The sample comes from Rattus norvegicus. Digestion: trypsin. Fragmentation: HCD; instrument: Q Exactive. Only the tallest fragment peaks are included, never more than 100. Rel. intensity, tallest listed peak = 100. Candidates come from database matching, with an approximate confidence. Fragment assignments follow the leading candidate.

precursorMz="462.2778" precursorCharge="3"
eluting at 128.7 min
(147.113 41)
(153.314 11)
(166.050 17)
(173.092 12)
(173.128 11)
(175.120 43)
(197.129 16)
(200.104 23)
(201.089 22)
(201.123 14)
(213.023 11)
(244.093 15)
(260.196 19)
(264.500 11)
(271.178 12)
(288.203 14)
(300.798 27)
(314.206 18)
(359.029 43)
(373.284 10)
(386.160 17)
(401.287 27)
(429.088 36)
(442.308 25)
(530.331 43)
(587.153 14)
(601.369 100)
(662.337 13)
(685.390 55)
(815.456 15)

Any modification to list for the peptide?
No, none to report.

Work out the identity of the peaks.
internal-AE-CO: 173.09
internal-LS-CO: 173.13
y(1): 175.12
internal-AE: 201.09
internal-LS: 201.12
internal-QD: 244.09
y(2)-NH3: 271.18
y(2): 288.20
internal-LSL: 314.21
y(3): 401.29
b(4): 442.31
y(4): 530.33
y(5): 601.37
b(6): 685.39
y(7): 815.46

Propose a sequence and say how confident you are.
KLSLQDVAELLR (confidence 0.99)

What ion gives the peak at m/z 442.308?
At m/z 442.308: b(4), corresponding to the first 4 residues (KLSL), charge 1+.

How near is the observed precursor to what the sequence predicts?
With a calculated m/z of 462.2768, the error comes to +2.2 ppm.

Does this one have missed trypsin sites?
1; cleavage was missed after K1.